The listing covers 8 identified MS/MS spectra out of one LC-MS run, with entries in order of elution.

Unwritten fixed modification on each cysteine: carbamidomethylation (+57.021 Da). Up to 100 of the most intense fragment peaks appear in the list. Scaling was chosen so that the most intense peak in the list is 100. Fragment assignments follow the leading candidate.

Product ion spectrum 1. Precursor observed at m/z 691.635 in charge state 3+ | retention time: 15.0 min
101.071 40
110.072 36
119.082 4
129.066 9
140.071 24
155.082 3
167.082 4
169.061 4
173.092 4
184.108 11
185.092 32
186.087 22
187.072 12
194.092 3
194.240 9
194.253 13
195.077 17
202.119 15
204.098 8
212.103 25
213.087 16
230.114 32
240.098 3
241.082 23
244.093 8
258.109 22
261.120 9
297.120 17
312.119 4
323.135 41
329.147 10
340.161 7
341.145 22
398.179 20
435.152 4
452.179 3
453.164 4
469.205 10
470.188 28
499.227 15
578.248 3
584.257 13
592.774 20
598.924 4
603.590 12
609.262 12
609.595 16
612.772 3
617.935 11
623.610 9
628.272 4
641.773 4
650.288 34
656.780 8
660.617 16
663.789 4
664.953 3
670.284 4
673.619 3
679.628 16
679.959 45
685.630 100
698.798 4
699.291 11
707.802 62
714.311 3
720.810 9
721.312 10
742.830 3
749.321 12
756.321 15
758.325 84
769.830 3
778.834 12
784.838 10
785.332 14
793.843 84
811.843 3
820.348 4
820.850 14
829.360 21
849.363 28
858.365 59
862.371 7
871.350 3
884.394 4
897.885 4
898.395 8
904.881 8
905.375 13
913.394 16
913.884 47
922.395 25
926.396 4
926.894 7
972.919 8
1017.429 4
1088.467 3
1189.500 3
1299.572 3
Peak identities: y2 +QG at 204.10, y3 +G at 261.12, y4 +H at 398.18, y5 +T at 499.23, y6 +E at 628.27, y11(2+) at 592.77, y12 +D at 1299.57, y12(2+) at 650.29, y13(2+) +N[+0.9840] at 707.80, y14(2+) +T at 758.33, y15(2+) +A at 793.84, y16(2+) +E at 858.37, y17(2+) +Q at 922.40, y18(2+) +T at 972.92, b2 +QT at 230.11, y2-H2O at 186.09, y2-NH3 at 187.07, y3-NH3 at 244.09, y11-NH3(2+) at 584.26, y12-NH3(2+) at 641.77, y13-H2O(2+) at 698.80, y13-NH3(2+) at 699.29, y14-H2O(2+) at 749.32, y15-H2O(2+) at 784.84, y15-NH3(2+) at 785.33, y16-H2O(2+) at 849.36, y17-H2O(2+) at 913.39, y17-NH3(2+) at 913.88, b2-H2O at 212.10, b2-NH3 at 213.09, b3-H2O at 340.16, b3-NH3 at 341.15, b4-H2O at 469.21, b4-NH3 at 470.19, b7-H2O at 756.32, b8-H2O at 871.35, b12-H2O(2+) at 663.79, b13-H2O(2+) at 714.31, b14-H2O(2+) at 778.83, b15-H2O(2+) at 829.36, b16-H2O(2+) at 897.89, b17-H2O(2+) at 926.40, b17-NH3(2+) at 926.89, a1 at 101.07, a2 at 202.12, prec-H2O(3+) at 685.63, int(AT-H2O) at 155.08, int(AT) at 173.09, int(QE-H2O) at 240.10, int(QE) at 258.11, int(QEA) at 329.15, H immonium at 110.07
Ranked matches:
1. QTQEATN[+0.9840]DQNRGTETHGQG [99%]

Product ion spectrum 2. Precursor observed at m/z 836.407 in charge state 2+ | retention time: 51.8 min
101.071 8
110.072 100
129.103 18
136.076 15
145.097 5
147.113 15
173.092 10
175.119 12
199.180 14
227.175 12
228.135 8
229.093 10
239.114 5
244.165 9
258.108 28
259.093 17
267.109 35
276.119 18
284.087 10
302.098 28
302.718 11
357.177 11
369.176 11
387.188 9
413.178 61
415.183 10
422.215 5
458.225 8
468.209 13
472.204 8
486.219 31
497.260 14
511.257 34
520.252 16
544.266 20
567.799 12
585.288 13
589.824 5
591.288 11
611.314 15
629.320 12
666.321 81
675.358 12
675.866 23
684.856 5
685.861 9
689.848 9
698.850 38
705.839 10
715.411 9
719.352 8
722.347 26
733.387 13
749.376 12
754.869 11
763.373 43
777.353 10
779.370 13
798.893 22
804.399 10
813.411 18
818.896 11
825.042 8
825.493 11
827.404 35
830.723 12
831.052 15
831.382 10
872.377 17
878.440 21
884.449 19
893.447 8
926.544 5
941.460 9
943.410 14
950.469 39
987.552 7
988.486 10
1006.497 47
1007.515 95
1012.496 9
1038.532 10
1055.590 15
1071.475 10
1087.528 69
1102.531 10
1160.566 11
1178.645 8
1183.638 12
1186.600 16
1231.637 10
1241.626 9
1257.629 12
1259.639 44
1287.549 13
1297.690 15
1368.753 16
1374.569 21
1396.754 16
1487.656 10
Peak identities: y3 +EAG at 276.12, y4 +H at 413.18, y7 +PGV at 666.32, y9 +VQ at 893.45, y10 +G at 950.47, y11 +H at 1087.53, y11(2+) at 544.27, y12 +V at 1186.60, y13 +A at 1257.63, y13(2+) at 629.32, y14(2+) +I at 685.86, b3 +EGD at 302.10, b4 +I at 415.18, b5 +A at 486.22, b6 +V at 585.29, b7 +H at 722.35, b8 +G at 779.37, b9 +V at 878.44, b10 +Q at 1006.50, b12 +PG at 1160.57, b13 +V at 1259.64, b14(2+) +H at 698.85, b15(2+) +E at 763.37, b16(2+) +A at 798.89, y3-H2O at 258.11, y8-NH3 at 777.35, b3-H2O at 284.09, b5-H2O at 468.21, b10-H2O at 988.49, b13-H2O at 1241.63, b14-H2O(2+) at 689.85, a4 at 387.19, a5 at 458.23, a13 at 1231.64, prec-H2O(2+) at 827.40, int(VQ) at 228.14, int(HE-CO) at 239.11, int(HE) at 267.11, int(GDIA) at 357.18, int(HGVQ) at 422.22, int(PGVHE) at 520.25, int(PGVHEA) at 591.29, Q immonium at 101.07, H immonium at 110.07
Ranked matches:
1. EGDIAVHGVQPGVHEAG [99%]

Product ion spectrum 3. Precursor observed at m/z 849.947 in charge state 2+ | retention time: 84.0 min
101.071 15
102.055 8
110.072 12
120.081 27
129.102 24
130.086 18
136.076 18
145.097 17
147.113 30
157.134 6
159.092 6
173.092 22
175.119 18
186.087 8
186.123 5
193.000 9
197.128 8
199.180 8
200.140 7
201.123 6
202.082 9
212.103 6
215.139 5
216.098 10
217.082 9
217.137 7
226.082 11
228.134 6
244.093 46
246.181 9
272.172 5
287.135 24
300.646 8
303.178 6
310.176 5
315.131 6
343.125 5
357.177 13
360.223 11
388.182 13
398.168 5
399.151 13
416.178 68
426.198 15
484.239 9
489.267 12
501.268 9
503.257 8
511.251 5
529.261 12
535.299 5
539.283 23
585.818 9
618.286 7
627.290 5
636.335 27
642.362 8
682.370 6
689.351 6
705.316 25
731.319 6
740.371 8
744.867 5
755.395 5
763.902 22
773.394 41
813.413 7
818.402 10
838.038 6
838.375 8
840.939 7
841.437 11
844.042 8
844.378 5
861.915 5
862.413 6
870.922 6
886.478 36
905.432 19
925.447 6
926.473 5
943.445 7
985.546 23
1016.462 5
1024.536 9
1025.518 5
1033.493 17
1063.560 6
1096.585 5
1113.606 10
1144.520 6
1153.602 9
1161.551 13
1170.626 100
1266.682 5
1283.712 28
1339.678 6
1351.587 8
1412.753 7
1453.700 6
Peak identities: y1 +K at 147.11, y2 +V at 246.18, y3 +N at 360.22, y4 +E at 489.27, y5 +F at 636.34, y6 +H at 773.39, y7 +L at 886.48, y8 +V at 985.55, y9 +Q at 1113.61, y10 +G at 1170.63, y10(2+) at 585.82, y11 +I at 1283.71, y11(2+) at 642.36, y12 +E at 1412.75, y13(2+) +N at 763.90, b2 +TA at 173.09, b3 +N at 287.14, b4 +E at 416.18, b5 +I at 529.26, b8 +GQV at 813.41, b10 +LH at 1063.56, b13 +FEN at 1453.70, y1-H2O at 129.10, y1-NH3 at 130.09, y9-NH3 at 1096.59, y10-NH3 at 1153.60, y11-NH3 at 1266.68, b4-H2O at 398.17, b4-NH3 at 399.15, b5-H2O at 511.25, a2 at 145.10, a4 at 388.18, a5 at 501.27, prec-H2O(2+) at 840.94, prec-NH3(2+) at 841.44, int(AN) at 186.09, int(QV-CO) at 200.14, int(NE-CO) at 216.10, int(NE-H2O) at 226.08, int(QV) at 228.13, int(NE) at 244.09, int(ANE) at 315.13, int(NEI) at 357.18, Q immonium at 101.07, E immonium at 102.06, H immonium at 110.07, F immonium at 120.08
Ranked matches:
1. TANEIGQVLHFENVK [99%]

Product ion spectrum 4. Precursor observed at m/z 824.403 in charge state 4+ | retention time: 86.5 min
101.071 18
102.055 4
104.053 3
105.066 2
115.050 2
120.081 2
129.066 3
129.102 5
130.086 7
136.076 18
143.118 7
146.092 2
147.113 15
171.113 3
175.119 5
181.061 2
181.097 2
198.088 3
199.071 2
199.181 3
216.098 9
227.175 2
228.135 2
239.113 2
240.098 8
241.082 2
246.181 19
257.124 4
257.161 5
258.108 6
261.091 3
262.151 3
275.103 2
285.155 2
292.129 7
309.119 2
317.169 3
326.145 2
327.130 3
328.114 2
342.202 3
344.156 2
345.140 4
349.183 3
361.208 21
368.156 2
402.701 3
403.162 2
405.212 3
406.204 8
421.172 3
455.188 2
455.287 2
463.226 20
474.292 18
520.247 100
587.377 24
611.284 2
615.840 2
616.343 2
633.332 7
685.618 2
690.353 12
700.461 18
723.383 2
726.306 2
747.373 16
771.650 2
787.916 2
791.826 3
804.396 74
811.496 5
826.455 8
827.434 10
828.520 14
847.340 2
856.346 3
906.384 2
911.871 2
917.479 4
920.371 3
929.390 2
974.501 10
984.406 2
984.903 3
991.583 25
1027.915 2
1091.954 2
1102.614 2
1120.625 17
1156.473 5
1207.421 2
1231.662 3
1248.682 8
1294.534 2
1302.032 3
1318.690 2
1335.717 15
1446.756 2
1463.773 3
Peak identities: y1 +K at 147.11, y2 +V at 246.18, y3 +D at 361.21, y4 +L at 474.29, y5 +L at 587.38, y6 +I at 700.46, y7 +Q at 828.52, y8 +Y at 991.58, y9 +E at 1120.63, y10 +Q at 1248.68, y11 +S at 1335.72, y12 +Q at 1463.77, y1-H2O at 129.10, y1-NH3 at 130.09, y7-NH3 at 811.50, y9-H2O at 1102.61, y10-NH3 at 1231.66, y10-H2O(2+) at 615.84, y11-NH3 at 1318.69, y12-NH3 at 1446.76, y12-H2O(2+) at 723.38, int(QQS-H2O) at 326.15, int(SQE-H2O) at 327.13, int(LLD) at 342.20, int(QQS) at 344.16, int(SQE) at 345.14, int(QEY-H2O) at 403.16, int(YQI) at 405.21, int(QEY) at 421.17, int(ILLD) at 455.29, Q immonium at 101.07, E immonium at 102.06, M immonium at 104.05, Y immonium at 136.08, y10-H2O(2+)+i at 616.34
Ranked matches:
1. SVEEQLAQLRCEMEQQSQEYQILLDVK [90%]

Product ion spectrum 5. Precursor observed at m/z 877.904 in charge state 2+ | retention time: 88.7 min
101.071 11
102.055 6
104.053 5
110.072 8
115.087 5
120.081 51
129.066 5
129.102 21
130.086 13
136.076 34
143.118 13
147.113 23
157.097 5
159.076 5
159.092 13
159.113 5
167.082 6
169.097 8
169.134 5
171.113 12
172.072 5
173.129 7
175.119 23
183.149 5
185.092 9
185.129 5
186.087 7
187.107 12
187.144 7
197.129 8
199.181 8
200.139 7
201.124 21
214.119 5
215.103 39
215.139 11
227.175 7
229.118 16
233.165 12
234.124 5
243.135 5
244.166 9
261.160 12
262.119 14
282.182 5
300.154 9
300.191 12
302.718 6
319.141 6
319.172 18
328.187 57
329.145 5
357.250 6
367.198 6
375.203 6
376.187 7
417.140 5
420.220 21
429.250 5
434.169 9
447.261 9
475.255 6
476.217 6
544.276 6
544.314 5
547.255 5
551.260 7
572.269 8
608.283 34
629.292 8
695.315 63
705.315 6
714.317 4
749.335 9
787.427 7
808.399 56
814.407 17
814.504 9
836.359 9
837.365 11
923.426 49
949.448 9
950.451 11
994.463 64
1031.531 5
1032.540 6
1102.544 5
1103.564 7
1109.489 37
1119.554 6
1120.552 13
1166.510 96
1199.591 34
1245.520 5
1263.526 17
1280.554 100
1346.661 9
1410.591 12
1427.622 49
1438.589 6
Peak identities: y1 +R at 175.12, y3 +GS at 319.17, y4 +T at 420.22, y5 +M at 551.26, y6 +G at 608.28, y7 +S at 695.32, y8 +L at 808.40, y9 +D at 923.43, y10 +A at 994.46, y11 +D at 1109.49, y12 +G at 1166.51, y13 +N at 1280.55, y14 +F at 1427.62, y14(2+) at 714.32, b2 +VD at 215.10, b3 +I at 328.19, b4 +F at 475.26, y13-NH3 at 1263.53, y14-NH3 at 1410.59, y14-H2O(2+) at 705.32, b5-NH3 at 572.27, b6-NH3 at 629.29, a2 at 187.11, a3 at 300.19, a4 at 447.26, int(TG) at 159.08, int(NG) at 172.07, int(LS-CO) at 173.13, int(LS) at 201.12, int(DI) at 229.12, int(IF-CO) at 233.17, int(FN-CO) at 234.12, int(IF) at 261.16, int(FN) at 262.12, int(ADL) at 300.15, int(FNG) at 319.14, int(IFN) at 375.20, int(DIF) at 376.19, int(FNGD) at 434.17, M immonium at 104.05, F immonium at 120.08
Ranked matches:
1. VDIFNGDADLSGMTGSR [99%]

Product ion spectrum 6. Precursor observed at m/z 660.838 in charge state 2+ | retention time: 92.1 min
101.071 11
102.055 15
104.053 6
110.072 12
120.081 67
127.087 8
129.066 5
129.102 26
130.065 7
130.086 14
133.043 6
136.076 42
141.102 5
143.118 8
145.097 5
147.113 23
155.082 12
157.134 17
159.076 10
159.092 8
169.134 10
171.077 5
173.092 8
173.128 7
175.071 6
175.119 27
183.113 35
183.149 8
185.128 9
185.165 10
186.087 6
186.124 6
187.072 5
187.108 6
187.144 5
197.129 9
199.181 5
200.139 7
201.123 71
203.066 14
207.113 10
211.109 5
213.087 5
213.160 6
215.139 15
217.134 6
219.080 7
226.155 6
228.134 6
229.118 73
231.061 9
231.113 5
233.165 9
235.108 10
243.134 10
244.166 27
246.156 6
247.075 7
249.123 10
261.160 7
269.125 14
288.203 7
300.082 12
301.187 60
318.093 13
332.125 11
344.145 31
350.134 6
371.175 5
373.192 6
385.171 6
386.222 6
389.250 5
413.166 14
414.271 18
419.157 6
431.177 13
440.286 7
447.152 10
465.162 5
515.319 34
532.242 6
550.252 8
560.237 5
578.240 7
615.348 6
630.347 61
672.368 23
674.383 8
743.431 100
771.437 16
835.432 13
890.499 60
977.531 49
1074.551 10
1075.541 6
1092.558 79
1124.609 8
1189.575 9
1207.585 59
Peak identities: y1 +K at 147.11, y2 +P at 244.17, y3 +G at 301.19, y4 +L at 414.27, y5 +T at 515.32, y6 +D at 630.35, y7 +L at 743.43, y8 +F at 890.50, y9 +S at 977.53, y10 +D at 1092.56, y11 +D at 1207.59, b2 +LD at 229.12, b3 +D at 344.15, b4 +S at 431.18, b5 +F at 578.24, y1-H2O at 129.10, y1-NH3 at 130.09, y2-H2O at 226.16, y10-H2O at 1074.55, y10-NH3 at 1075.54, y11-H2O at 1189.58, b2-H2O at 211.11, b4-H2O at 413.17, b5-H2O at 560.24, a2 at 201.12, a5 at 550.25, int(GP-CO) at 127.09, int(GP) at 155.08, int(DS-CO) at 175.07, int(TL-CO) at 187.14, int(TL-H2O) at 197.13, int(DS) at 203.07, int(SF-CO) at 207.11, int(TL) at 215.14, int(DD) at 231.06, int(FL-CO) at 233.17, int(SF) at 235.11, int(FL) at 261.16, int(DDS-H2O) at 300.08, int(DDS) at 318.09, int(DSF-H2O) at 332.13, int(DSF) at 350.13, int(DDSF) at 465.16, F immonium at 120.08
Ranked matches:
1. LDDSFLDTLGPK [99%]

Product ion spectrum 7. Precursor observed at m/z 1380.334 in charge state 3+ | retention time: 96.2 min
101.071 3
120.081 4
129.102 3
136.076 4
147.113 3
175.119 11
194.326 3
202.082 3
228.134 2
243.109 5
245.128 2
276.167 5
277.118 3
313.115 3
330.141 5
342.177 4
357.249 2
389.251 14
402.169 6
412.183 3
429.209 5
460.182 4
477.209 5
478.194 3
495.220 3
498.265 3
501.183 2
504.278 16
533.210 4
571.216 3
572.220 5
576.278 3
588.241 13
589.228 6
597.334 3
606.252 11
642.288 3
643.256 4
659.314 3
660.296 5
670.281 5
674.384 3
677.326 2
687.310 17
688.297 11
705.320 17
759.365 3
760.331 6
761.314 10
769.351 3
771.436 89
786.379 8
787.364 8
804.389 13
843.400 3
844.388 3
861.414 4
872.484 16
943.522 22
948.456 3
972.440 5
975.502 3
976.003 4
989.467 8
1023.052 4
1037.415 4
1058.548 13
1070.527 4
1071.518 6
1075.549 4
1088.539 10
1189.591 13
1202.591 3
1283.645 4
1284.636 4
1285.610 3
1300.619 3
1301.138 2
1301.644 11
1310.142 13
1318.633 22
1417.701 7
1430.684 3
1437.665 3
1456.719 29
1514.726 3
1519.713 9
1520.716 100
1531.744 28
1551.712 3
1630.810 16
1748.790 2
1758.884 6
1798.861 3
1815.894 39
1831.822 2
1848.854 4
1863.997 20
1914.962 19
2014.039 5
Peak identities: y1 +R at 175.12, y2 +T at 276.17, y3 +L at 389.25, y4 +D at 504.28, y6 +GI at 674.38, y7 +P at 771.44, y8 +T at 872.48, y9 +A at 943.52, y10 +D at 1058.55, y11 +M at 1189.59, y12 +E at 1318.63, y13 +V at 1417.70, y14 +N at 1531.74, y15 +V at 1630.81, y16 +Q at 1758.88, y17 +G at 1815.89, y18 +V at 1914.96, y19 +V at 2014.04, y24(2+) at 1310.14, b12 at 1519.71, y12-H2O at 1300.62, y14-NH3 at 1514.73, y17-NH3 at 1798.86, y24-H2O(2+) at 1301.14, b11-H2O(2+) at 687.31, int(SN) at 202.08, int(QV) at 228.13, int(NQ) at 243.11, int(EF) at 277.12, int(SNQ) at 330.14, int(NQV) at 342.18, int(SNQV) at 429.21, int(FSNQ) at 477.21, int(EFSN) at 478.19, Q immonium at 101.07, F immonium at 120.08, Y immonium at 136.08, y24-H2O(2+)+i at 1301.64, b12+i at 1520.72
Ranked matches:
1. AYMKKNHEEEMKEFSNQVVGQVNVEMDATPGIDLTR picked at isotope +1 [90%]

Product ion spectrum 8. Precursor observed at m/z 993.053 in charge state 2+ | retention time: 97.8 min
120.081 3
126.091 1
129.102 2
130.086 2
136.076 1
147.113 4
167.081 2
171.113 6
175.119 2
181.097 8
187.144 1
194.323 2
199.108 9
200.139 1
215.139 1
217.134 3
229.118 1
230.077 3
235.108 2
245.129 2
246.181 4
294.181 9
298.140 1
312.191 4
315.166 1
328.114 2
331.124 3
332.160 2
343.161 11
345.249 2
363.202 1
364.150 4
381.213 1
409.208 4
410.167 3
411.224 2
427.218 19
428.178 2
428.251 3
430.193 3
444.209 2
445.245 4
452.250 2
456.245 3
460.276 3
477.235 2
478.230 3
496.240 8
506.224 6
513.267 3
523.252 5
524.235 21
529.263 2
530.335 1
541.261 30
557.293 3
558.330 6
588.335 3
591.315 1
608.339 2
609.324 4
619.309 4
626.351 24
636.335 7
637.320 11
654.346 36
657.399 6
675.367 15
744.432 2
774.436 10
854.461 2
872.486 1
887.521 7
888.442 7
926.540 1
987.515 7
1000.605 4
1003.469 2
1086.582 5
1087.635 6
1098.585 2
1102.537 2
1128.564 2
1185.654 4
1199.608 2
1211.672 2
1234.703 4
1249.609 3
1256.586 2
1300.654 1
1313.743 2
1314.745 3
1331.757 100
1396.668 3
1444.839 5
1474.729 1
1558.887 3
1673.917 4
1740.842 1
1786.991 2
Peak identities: y1 +K at 147.11, y2 +V at 246.18, y3 +V at 345.25, y4 +D at 460.28, y5 +Q at 588.34, y6 +S at 675.37, y7 +V at 774.44, y8 +I at 887.52, y9 +L at 1000.61, y10 +S at 1087.64, y11 +F at 1234.70, y12 +P at 1331.76, y13 +I at 1444.84, y14 +N at 1558.89, y15 +D at 1673.92, y16 +L at 1786.99, b2 +PT at 199.11, b3 +L at 312.19, b4 +D at 427.22, b5 +N at 541.26, b6 +I at 654.35, b10 at 1098.59, b11 +I at 1211.67, y1-H2O at 129.10, y1-NH3 at 130.09, y12-H2O at 1313.74, b2-H2O at 181.10, b3-H2O at 294.18, b4-H2O at 409.21, b5-H2O at 523.25, b5-NH3 at 524.24, b6-H2O at 636.34, b6-NH3 at 637.32, a2 at 171.11, a5 at 513.27, a6 at 626.35, int(TL-CO) at 187.14, int(TL) at 215.14, int(PF-CO) at 217.13, int(LD) at 229.12, int(DN) at 230.08, int(FS) at 235.11, int(PF) at 245.13, int(VSQ) at 315.17, int(SQD) at 331.12, int(PFS) at 332.16, int(LDN) at 343.16, int(IVSQ) at 428.25, int(VSQD) at 430.19, int(TLDN) at 444.21, int(IPFS) at 445.25, int(LDNI) at 456.25, int(PFSLI) at 558.33, int(PFSLIV) at 657.40, F immonium at 120.08, y12-H2O+i at 1314.75
Ranked matches:
1. PTLDNIPFSLIVSQDVVK [99%]

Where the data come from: In terms of species, the sample is from Homo sapiens. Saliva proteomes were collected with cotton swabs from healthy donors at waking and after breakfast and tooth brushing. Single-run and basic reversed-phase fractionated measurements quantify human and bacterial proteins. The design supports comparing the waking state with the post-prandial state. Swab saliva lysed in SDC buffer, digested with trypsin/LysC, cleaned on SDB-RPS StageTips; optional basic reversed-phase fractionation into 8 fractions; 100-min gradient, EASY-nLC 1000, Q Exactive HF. Sample details: material: saliva; clinical group: healthy; fraction: 8. For these spectra the fragmentation method was HCD.